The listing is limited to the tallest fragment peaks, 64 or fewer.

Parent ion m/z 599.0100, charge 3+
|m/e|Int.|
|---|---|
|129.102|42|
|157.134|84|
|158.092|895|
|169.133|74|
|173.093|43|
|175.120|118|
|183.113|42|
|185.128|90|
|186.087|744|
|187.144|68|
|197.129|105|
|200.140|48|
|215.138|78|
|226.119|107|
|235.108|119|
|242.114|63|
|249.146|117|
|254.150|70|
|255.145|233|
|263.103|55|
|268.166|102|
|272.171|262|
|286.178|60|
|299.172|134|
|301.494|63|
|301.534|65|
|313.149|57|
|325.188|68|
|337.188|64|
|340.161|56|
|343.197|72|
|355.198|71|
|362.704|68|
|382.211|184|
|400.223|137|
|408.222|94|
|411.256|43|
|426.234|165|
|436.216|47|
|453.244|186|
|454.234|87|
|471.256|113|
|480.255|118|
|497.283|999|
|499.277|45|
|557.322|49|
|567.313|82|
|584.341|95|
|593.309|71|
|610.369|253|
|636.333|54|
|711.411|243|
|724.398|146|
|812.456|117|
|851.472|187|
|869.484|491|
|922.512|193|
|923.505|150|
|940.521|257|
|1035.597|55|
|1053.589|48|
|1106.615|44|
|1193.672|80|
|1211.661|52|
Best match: [+57.0215]-GALTALSALAGTTLPQPR
ID confidence: likely, 70%
Alternatives: -
Assigned peaks:
int(AL-CO)	157.134
a_2	158.092
int(TA)	173.093
y_1	175.120
int(AL)	185.128
b_2	186.087
int(LT-CO)	187.144
int(LT-H2O)	197.129
int(LT)	215.138
int(PQ)	226.119
y_4^2+	249.146
y_2-NH3	255.145
int(ALT-H2O)	268.166
y_2	272.171
int(ALT)	286.178
b_3	299.172
int(ALSA)	343.197
b_4-H2O	382.211
b_4	400.223
y_8-H2O^2+	426.234
b_5-H2O	453.244
b_5	471.256
y_4-NH3	480.255
y_4	497.283
b_6	584.341
y_5	610.369
y_6	711.411
b_8-H2O	724.398
y_7	812.456
y_8-H2O	851.472
y_8	869.484
y_9-H2O	922.512
y_9-NH3	923.505
y_9	940.521
y_10-H2O	1035.597
y_10	1053.589
y_11-H2O	1106.615
y_12-H2O	1193.672
y_12	1211.661

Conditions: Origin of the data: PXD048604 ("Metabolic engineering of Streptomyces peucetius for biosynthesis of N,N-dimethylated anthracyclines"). The material is from Streptomyces peucetius subsp. caesius. For digestion, trypsin was used. Fragmentation was carried out by HCD, with Q Exactive HF as the instrument.